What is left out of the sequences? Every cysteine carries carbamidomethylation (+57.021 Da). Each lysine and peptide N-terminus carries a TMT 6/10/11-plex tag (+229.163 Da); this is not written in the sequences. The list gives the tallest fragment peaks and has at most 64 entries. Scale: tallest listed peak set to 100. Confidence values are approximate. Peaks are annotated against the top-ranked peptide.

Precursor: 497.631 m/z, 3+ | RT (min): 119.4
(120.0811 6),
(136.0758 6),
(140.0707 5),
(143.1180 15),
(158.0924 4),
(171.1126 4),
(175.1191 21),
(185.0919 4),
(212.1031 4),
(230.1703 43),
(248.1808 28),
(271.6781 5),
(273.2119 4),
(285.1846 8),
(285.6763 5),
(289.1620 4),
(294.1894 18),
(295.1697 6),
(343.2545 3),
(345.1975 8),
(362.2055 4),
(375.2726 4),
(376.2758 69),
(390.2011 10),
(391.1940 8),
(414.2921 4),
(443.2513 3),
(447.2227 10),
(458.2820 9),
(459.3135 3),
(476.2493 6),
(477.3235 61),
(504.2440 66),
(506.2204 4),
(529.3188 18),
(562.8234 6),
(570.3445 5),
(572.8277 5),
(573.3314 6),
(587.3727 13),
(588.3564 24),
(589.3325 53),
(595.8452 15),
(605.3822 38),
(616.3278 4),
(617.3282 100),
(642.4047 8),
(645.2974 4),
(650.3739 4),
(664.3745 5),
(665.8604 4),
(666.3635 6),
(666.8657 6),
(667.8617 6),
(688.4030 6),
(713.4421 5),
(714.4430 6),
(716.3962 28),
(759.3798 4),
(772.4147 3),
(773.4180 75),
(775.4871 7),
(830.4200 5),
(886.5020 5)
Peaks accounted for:
* 376.2758 = y1
* 477.3235 = y2
* 605.3822 = y3
* 775.4871 = y5
* 390.2011 = b1
* 447.2227 = b2
* 504.2440 = b3
* 617.3282 = b4
* 716.3962 = b5
* 773.4180 = b6
* 886.5020 = b7
* 459.3135 = y2-H2O
* 587.3727 = y3-H2O
* 588.3564 = y3-NH3
* 294.1894 = y3-H2O 2+
* 362.2055 = a1
* 476.2493 = a3
* 589.3325 = a4
* 688.4030 = a5
* 143.1180 = int GI-CO
* 171.1126 = int GI
* 230.1703 = tag ion
Top hit: CGGIVGIQTK 0.99
Theoretical neutral mass: 1489.8692 Da
Matched intensity: 70%
Bonds covered: 9 of 9
Taxon: Homo sapiens
Apparently also in the isolation window: DLALAIRDSER, charge 3, m/z 496.62; its peaks: y1 175.1191, y3 391.1940, b2 458.2820, y4 506.2204, b3 529.3188, b4 642.4047, b5 713.4421

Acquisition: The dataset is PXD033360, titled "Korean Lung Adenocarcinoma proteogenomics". Sampled organism(s): Homo sapiens. Experimental condition: material: lung tissue; clinical group: never-smoker lung adenocarcinoma without EGFR or ALK alteration; extract: tryptic peptides, high-pH reversed-phase fraction, global proteome; fraction: 10. Enzymatic digestion was performed using trypsin. The measurements used Q Exactive as the mass spectrometer and HCD for fragmentation.